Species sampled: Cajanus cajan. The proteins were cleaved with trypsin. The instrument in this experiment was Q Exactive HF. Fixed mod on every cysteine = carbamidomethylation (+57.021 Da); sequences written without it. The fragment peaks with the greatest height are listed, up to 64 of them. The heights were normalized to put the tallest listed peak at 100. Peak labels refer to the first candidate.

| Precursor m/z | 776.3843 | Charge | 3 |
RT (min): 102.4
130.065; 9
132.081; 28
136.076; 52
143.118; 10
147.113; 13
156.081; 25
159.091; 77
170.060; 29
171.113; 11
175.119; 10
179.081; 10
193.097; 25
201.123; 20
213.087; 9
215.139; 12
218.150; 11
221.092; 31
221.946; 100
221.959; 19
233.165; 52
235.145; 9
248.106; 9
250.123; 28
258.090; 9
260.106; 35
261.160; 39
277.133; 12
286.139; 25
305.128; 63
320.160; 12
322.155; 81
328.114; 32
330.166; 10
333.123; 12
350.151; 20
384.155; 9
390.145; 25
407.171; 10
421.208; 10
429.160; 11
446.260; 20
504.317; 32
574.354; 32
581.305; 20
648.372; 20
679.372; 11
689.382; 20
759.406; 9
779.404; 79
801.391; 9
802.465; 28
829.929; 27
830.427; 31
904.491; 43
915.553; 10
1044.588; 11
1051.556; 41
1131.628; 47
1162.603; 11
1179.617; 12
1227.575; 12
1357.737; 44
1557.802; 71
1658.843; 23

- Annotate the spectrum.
  147.11	y1+
218.15	y2+
446.26	y4+
574.35	y5+
689.38	y6+
802.47	y7+
915.55	y8+
1044.59	y9+
1131.63	y10+
1557.80	y14+
779.40	y14++
1658.84	y15+
829.93	y15++
350.15	b2+
407.17	b3+
201.12	y2-NH3+
322.16	a2+
320.16	internal-GYV
328.11	internal-PDD
330.17	internal-SEL
384.16	internal-YGY
421.21	internal-GYVT
429.16	internal-TPDD
136.08	immonium Y
159.09	immonium W
830.43	y15++ 13C

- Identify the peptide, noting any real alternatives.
  WYGYVTPDDVSELLDKDIAK 99%

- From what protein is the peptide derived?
  Actin patches distal protein 1 (KK1_044709, A0A151QVX0), residues 207 to 226.